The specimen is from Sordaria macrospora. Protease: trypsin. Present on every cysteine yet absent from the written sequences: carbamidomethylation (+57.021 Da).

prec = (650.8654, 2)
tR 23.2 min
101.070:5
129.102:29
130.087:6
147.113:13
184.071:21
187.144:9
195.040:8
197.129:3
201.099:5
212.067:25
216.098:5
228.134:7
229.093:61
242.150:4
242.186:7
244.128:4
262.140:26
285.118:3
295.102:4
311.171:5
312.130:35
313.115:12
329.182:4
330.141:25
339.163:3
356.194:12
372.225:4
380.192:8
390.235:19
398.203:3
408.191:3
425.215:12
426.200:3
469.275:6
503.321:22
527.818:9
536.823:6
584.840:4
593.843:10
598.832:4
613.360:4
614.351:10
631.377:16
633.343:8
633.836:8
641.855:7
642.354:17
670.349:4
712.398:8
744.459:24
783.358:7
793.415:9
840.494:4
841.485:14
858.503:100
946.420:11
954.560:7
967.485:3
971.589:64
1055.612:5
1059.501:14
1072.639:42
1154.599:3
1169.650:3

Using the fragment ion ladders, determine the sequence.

Precursor m/z 650.8654, charge 2+, neutral mass 1299.716 Da.

y ladder, starting at 19.018 for water plus a proton, read from the C-terminus:
y1 147.113: +128.095 = K
y2 262.140: +115.027 = D
y3 390.235: +128.095 = K
y4 503.321: +113.086 = L/I
y5 631.377: +128.056 = Q
y6 744.459: +113.082 = L/I
y7 858.503: +114.044 = N
y8 971.589: +113.086 = L/I
y9 1072.639: +101.050 = T
Gap between the last y ion and the whole peptide (MH+): 228.08 = possibly M + P, or N + N (order not shown)

b series, read from the N-terminus, beginning at a proton (1.007):
b2 229.093: +228.086 = possibly M + P, or N + N (order not shown)
b3 330.141: +101.048 = T
b(n) 670.349: +340.208 = an unread stretch

Together the steps give [gap 228.086]TLNLQLKDK, with each open stretch written as its mass. Any L could be I.

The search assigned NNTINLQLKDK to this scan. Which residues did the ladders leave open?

228.086: NN, 228.086 by calculation
The whole peptide comes to 1299.715 Da, against 1299.716 measured.

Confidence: 0.99
Matched peaks:
m/z 101.070: imm Q
m/z 129.102: y1-H2O
m/z 130.087: y1-NH3
m/z 147.113: y1
m/z 201.099: a2
m/z 212.067: b2-NH3
m/z 216.098: int(NT)
m/z 228.134: int(IN)
m/z 229.093: b2
m/z 242.150: int(LQ)
m/z 242.186: int(LK)
m/z 244.128: y2-H2O
m/z 262.140: y2
m/z 311.171: int(NTI-H2O)
m/z 312.130: b3-H2O
m/z 313.115: b3-NH3
m/z 329.182: int(NTI)
m/z 330.141: b3
m/z 356.194: int(NLQ)
m/z 372.225: y3-H2O
m/z 390.235: y3
m/z 425.215: b4-H2O
m/z 426.200: b4-NH3
m/z 469.275: int(INLQ)
m/z 503.321: y4
m/z 527.818: y9-H2O++
m/z 536.823: y9++
m/z 584.840: y10-H2O++
m/z 593.843: y10++
m/z 614.351: y5-NH3
m/z 631.377: y5
m/z 641.855: prec-H2O++
m/z 642.354: prec-NH3++
m/z 670.349: b6
m/z 744.459: y6
m/z 840.494: y7-H2O
m/z 841.485: y7-NH3
m/z 858.503: y7
m/z 954.560: y8-NH3
m/z 971.589: y8
m/z 1055.612: y9-NH3
m/z 1072.639: y9
m/z 1169.650: y10-NH3